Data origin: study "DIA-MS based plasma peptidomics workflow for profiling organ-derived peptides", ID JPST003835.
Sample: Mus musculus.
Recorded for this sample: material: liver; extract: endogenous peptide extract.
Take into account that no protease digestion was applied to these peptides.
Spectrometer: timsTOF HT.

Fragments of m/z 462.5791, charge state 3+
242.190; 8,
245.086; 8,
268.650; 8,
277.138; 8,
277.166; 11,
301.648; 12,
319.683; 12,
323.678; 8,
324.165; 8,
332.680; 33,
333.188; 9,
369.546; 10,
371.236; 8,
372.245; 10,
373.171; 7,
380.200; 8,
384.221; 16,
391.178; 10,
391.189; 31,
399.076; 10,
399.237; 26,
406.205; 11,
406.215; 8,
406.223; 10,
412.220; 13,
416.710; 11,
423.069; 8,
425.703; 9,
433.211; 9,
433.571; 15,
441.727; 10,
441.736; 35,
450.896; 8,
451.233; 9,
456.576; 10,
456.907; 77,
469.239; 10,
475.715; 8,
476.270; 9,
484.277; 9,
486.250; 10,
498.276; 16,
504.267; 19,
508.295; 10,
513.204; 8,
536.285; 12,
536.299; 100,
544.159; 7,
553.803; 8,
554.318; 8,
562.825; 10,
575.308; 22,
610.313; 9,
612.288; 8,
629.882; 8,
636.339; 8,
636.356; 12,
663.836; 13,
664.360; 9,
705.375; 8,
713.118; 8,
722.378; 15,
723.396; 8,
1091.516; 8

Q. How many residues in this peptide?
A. 11 residues long.

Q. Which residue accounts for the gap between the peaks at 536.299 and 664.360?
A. It works out to 128.061, which fits glutamine (Q) (residue mass 128.059).

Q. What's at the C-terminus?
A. It is aspartate (D).

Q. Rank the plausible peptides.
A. RLEHQFALKED (very high, 99%)

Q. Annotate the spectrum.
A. b4 2+ (268.650) | b5-H2O 2+ (323.678) | b5-NH3 2+ (324.165) | b5 2+ (332.680) | a3 (371.236) | y3-H2O (373.171) | y3 (391.178) | b3 (399.237) | b6 2+ (406.215) | y7-H2O 2+ (416.710) | b7-NH3 2+ (433.211) | b7 2+ (441.736) | parent-H2O 3+ (456.576) | parent-NH3 3+ (456.907) | y4-H2O (486.250) | b8 2+ (498.276) | y4 (504.267) | b4 (536.299) | b9-NH3 2+ (553.803) | y5 (575.308) | a5 (636.356) | b5 (664.360) | y6 (722.378)